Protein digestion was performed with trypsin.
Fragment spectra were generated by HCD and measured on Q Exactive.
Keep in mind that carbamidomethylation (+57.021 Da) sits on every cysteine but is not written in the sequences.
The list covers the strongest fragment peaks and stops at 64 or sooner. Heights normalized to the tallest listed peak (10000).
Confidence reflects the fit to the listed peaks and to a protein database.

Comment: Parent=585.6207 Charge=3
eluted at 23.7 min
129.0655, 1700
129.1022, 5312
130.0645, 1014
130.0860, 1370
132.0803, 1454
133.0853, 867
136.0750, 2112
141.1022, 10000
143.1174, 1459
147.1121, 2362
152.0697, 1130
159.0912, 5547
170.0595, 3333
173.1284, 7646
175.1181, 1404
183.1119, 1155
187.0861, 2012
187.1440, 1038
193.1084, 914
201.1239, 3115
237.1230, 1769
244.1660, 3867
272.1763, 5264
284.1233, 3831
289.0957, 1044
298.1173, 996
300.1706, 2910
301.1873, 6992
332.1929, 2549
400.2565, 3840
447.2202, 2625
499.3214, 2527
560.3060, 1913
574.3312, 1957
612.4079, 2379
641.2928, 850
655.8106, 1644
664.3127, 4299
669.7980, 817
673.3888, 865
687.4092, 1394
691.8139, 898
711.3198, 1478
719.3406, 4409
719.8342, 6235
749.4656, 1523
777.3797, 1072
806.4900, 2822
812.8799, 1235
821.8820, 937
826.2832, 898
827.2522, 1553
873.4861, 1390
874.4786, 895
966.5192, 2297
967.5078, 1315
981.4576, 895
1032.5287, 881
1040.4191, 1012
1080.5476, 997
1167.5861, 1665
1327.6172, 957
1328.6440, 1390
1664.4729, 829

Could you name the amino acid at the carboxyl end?
The residue is lysine (K).

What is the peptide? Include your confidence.
IWQCSNCGHIVVGPK
How sure: confident

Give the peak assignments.
y(1) +K 147.1121, y(2) +P 244.1660, y(3) +G 301.1873, y(4) +V 400.2565, y(5) +V 499.3214, y(6) +I 612.4079, y(7) +H 749.4656, y(8) +G 806.4900, y(9) +C 966.5192, y(10) +N 1080.5476, y(11) +S 1167.5861, y(12) +C 1327.6172, y(12)^2 664.3127, b(2) +IW 300.1706, y(1)-18 129.1022, y(1)-17 130.0860, y(12)-17^2 655.8106, y(13)-18^2 719.3406, y(13)-17^2 719.8342, y(14)-17^2 812.8799, b(11)-17^2 669.7980, a(2) 272.1763, QC internal 289.0957, imm(W) 159.0912

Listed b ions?
b2.

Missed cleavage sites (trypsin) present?
No missed cleavages.

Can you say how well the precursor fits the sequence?
From the calculated m/z, 585.6204, an error of +0.6 ppm follows.

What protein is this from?
Rubrerythrin (HMP0721_1894, E6MIQ9, Pseudoramibacter alactolyticus), residues 150 to 164.